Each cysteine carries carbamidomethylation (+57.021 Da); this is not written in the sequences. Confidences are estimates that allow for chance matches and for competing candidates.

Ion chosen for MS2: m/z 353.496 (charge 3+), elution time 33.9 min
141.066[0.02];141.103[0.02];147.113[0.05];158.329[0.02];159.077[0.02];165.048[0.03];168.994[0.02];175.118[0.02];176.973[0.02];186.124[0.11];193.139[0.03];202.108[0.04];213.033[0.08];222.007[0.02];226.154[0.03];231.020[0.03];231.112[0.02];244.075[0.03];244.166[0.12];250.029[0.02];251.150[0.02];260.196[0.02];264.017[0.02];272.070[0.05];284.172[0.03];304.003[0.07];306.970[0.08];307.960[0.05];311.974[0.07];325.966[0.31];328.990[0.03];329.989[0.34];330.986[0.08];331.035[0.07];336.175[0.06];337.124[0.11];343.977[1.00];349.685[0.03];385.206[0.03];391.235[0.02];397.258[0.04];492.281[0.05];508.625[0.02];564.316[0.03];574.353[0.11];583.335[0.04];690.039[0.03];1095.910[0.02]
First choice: ECADWLHK (very likely, 90%)
Formula: C46H67N13O14S | Theoretical neutral mass: 1057.4651 Da | Share of listed intensity explained: 7% | Bonds covered: 6 of 7 | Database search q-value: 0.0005 | Protein: 1-acyl-sn-glycerol-3-phosphate acyltransferase gamma isoform X1 (agpat3, A0AC58IBI8) | Position in protein: 269-276
Assignments:
y1	147.11
y2	284.17
y3	397.26
y4	583.34
y5++	349.69
y6++	385.21
b2-H2O	272.07

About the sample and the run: This one is from Danio rerio. Conditions of this sample: material: photoreceptor outer segments (retina); genotype: bbs1 knockout; time: adult, 5 months; extract: sucrose gradient enriched outer segments. Proteolysis: trypsin. Fragment spectra were generated by HCD and measured on Q Exactive HF.